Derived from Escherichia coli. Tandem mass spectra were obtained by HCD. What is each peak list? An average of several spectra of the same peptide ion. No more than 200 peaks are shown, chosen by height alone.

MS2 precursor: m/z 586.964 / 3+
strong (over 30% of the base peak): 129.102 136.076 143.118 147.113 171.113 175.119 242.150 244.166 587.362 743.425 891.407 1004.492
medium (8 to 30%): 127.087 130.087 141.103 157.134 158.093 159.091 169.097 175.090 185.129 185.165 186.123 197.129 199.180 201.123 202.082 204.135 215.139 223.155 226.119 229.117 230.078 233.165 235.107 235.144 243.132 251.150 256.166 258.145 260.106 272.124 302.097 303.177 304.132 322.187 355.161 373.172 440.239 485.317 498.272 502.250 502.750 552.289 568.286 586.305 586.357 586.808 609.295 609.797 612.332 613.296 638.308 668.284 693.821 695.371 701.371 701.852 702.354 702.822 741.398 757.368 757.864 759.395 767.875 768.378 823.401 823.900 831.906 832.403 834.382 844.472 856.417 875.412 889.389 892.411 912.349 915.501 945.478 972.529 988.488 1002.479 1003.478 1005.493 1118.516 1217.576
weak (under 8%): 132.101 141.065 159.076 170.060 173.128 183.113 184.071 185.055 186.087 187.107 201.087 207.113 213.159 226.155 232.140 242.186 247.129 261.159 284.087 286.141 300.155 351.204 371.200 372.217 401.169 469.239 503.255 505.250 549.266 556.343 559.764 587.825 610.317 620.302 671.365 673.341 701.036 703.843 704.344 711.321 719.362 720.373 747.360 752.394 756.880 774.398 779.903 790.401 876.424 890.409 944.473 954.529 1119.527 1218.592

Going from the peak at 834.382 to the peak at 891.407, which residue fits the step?
The step is 57.025; glycine (G) has residue mass 57.021 and matches it.

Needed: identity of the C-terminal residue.
R, arginine.

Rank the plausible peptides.
VAALEGDVLGS[Oxidation]YQHGAR (confidence 99%)

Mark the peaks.
y(1) 175.12, y(3) 303.18, y(4) 440.24, y(7) 834.38, y(8) 891.41, y(9) 1004.49, y(9) 2+ 502.75, y(10) 2+ 552.29, y(12) 2+ 638.31, y(13) 2+ 702.82, b(2) 171.11, b(3) 242.15, b(15) 2+ 757.37, y(1)-NH3 158.09, y(13)-H2O 2+ 693.82, a(2) 143.12, int(AAL) 256.17, int(GDV) 272.12, int(EGD-H2O) 284.09, int(LEG) 300.16, int(EGD) 302.10, int(EGDV) 401.17, imm. Y 136.08, y(9) 2+ 13C 503.26, b(15) 2+ 13C 757.86, y(8) 13C 892.41, y(9) 13C 1005.49

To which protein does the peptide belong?
Elongation factor Ts (tsf, P0A6P1), residues 135 to 151.

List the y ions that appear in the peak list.
y1, y3, y4, y7, y8, y9, y10, y12 and y13.

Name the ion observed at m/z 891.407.
The peak at m/z 891.407 is y(8): the last 8 residues (GSYQHGAR), charge 1+.

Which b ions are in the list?
b2, b3 and b15.